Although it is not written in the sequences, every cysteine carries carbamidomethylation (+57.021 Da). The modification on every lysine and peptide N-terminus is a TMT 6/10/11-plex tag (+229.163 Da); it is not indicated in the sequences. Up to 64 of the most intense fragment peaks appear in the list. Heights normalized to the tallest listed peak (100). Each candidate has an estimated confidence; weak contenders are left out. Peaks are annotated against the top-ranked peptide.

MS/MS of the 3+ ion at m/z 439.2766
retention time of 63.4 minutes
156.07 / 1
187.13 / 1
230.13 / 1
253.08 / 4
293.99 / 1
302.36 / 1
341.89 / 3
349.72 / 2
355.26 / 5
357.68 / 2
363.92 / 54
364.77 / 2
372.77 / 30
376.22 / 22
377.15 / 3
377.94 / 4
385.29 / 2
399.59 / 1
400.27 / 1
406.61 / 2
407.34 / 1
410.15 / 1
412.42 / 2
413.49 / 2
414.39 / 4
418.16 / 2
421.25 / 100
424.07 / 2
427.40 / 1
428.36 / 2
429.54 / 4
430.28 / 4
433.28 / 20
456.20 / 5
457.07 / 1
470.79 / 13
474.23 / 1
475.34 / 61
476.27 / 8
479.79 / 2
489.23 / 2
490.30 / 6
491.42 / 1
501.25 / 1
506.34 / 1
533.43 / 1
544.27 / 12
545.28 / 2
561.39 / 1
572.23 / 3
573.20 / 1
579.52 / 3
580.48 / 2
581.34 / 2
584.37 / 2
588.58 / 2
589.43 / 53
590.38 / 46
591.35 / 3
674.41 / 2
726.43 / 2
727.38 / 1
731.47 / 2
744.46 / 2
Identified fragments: y1 +K (376.22), y2 +V (475.34), y3 +N(deam) (590.38), b2 +FL (490.30), b3 +V (589.43), b4 +H (726.43), b4^2 (363.92), b5^2 +N(deam) (421.25), b6^2 or y6^2 (470.79), precursor-H2O^3 (433.28), y2 M+1 (476.27), b2 M+1 (491.42), y3 M+1 (591.35)
Suggested sequence: FLVHN(deam)VK
Estimated confidence: 0.98
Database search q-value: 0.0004
Species: Homo sapiens
Neutral mass: 1314.808 Da
Order taken from the database: F1-L2

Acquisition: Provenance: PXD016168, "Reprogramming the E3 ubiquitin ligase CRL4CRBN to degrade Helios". The sample is from Homo sapiens. Recorded for this sample: run type: fraction series; strain: Jurkat; material: cells; health: T-cell acute lymphoblastic leukemia cell line; time: 4 hours; tmt channels: vehicle (DMSO) x3, ALV1 1 µM, ALV2 1 µM; fraction: 4. Enzymatic digestion was performed using trypsin. Fragment spectra were generated by CID and measured on Orbitrap Fusion Lumos. Fragment masses are of low resolution, good to about 0.5 m/z.